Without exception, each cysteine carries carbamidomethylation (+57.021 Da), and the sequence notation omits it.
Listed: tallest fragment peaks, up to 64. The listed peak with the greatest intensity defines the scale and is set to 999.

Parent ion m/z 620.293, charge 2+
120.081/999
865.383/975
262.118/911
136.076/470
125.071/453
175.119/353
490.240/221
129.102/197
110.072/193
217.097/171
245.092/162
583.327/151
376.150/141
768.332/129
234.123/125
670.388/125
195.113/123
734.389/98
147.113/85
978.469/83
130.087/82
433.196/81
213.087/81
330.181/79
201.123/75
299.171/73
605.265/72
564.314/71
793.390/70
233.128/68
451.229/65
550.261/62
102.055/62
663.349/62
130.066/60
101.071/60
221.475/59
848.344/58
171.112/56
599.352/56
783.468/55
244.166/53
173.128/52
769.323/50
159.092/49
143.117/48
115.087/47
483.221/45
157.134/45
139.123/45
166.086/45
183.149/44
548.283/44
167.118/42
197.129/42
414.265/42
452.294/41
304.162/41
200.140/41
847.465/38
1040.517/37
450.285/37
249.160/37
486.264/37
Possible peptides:
#1 FNIPYDWER - 0.99
Molecular formula: C59H78N14O16 | Explained intensity: 57% | Bonds covered: 7 of 8 | Observed mass: 1238.571 Da | Order taken from the database: F1-N2
Marked peaks: {"120.081": "imm(F)", "865.383": "y(6)", "262.118": "b(2)", "136.076": "imm(Y)", "175.119": "y(1)", "490.240": "y(3)", "245.092": "b(2)-NH3", "376.150": "internal-PYD", "768.332": "y(5)", "234.123": "a(2)", "978.469": "y(7)", "433.196": "y(6)^2", "605.265": "y(4)", "102.055": "imm(E)", "159.092": "imm(W)", "304.162": "y(2)"}

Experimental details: The sample was obtained from Homo sapiens. Sample details: material: liver tissue; method: LC-MS/MS, Q Exactive HF. Fragmentation was done with HCD.